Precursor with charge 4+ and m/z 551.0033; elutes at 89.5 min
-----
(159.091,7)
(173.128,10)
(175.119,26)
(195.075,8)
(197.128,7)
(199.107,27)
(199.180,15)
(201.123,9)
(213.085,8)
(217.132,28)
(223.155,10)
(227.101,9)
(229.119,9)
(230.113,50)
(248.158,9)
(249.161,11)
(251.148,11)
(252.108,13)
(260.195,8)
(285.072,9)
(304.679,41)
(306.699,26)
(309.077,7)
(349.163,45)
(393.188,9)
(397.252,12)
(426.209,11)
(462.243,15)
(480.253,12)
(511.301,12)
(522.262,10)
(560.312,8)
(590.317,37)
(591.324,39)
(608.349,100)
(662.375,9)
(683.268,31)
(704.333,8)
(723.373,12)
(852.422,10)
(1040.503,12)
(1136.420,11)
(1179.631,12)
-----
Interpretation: TQIHSHFC(mmts)YSDLDPNHIK, 99%
Modified residues: methylthio (MMTS) blocking on C8
Formula: C96H141N27O29S2
Monoisotopic mass: 2199.9830 Da
Share of listed intensity explained: 58%
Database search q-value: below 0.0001
Source protein: 5-methyltetrahydropteroyltriglutamate--homocysteine methyltransferase (MET6, P05694)
Residues: 650-667
Taxon: Saccharomyces cerevisiae
Precursor neutral mass: 2199.984 Da
Fragment annotation: internal DL-CO 201.123, b2-NH3+ 213.085, internal IH-CO 223.155, internal DL 229.119, b2+ 230.113, internal IH 251.148, internal NH 252.108, y2+ 260.195, y5++ 304.679, internal PNH 349.163, y3+ 397.252, b7++ 426.209, b4-H2O+ 462.243, b4+ 480.253, y4+ 511.301, y5-NH3+ 591.324, y5+ 608.349, b11++ 683.268, y6+ 723.373

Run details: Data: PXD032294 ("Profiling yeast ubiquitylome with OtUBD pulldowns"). The sample is from Saccharomyces cerevisiae. Sample details: material: whole cell lysate, affinity pulldown eluate; medium: YPD; time: mid-exponential phase. Digested with trypsin. Acquired on Q Exactive.